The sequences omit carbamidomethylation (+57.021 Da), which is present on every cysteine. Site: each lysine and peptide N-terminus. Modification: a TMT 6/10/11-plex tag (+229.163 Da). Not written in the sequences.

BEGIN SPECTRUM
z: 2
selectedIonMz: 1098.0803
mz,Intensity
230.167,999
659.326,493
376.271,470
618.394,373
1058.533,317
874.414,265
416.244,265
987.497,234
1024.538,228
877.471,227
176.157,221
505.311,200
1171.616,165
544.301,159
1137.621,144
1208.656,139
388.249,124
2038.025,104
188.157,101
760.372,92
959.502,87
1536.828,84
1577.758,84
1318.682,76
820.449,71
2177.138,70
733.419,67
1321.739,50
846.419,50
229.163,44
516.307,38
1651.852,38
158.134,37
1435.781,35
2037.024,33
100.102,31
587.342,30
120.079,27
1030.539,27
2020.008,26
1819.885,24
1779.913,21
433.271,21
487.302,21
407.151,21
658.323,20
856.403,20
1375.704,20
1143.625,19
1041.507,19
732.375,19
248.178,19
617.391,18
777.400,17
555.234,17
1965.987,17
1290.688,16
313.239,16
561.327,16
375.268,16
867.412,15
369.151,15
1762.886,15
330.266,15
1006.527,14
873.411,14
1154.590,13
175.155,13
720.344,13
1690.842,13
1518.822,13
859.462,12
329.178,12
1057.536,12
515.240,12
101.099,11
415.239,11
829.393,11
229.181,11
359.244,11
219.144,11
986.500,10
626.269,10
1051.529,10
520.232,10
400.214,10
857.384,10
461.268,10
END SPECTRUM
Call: WQDTNLALFGSDIEK
Chance of being right: 99%
Modifications: only the fixed ones
Formula: C94[13C]8H157N21[15N]2O30
Monoisotopic mass: 2194.1676 Da
Explained intensity: 85%
Bond coverage: 14 of 14
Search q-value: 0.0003
Source protein: Gelsolin-like domain-containing protein (NEMVEDRAFT_v1g177729, A7RGU9)
Protein positions: 12-26
Species: Nematostella vectensis
Marked peaks:
120.079  immonium F
230.167  tag ion
329.178  internal TNL
359.244  y1-NH3
376.271  y1
388.249  a1
400.214  internal TNLA
407.151  internal FGSD
416.244  b1
487.302  y2-H2O
505.311  y2
516.307  a2
544.301  b2
618.394  y3
659.326  b3
732.375  a4
733.419  y4
760.372  b4
820.449  y5
846.419  a5
856.403  b5-H2O
857.384  b5-NH3
859.462  y6-H2O
874.414  b5
877.471  y6
959.502  a6
987.497  b6
1006.527  y7-H2O
1024.538  y7
1030.539  a7
1041.507  b7-NH3
1058.533  b7
1137.621  y8
1143.625  a8
1154.590  b8-NH3
1171.616  b8
1208.656  y9
1290.688  a9
1318.682  b9
1321.739  y10
1375.704  b10
1435.781  y11
1518.822  y12-H2O
1536.828  y12
1577.758  b12
1651.852  y13
1690.842  b13
1762.886  y14-NH3
1779.913  y14
1819.885  b14

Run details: Organism(s): Nematostella vectensis. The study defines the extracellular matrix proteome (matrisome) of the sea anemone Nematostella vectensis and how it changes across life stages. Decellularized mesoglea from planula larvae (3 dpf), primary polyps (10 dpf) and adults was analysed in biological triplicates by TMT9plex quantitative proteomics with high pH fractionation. Conditions of this sample: material: decellularized mesoglea (extracellular matrix). Digest: trypsin. Note that the instrument was Q Exactive.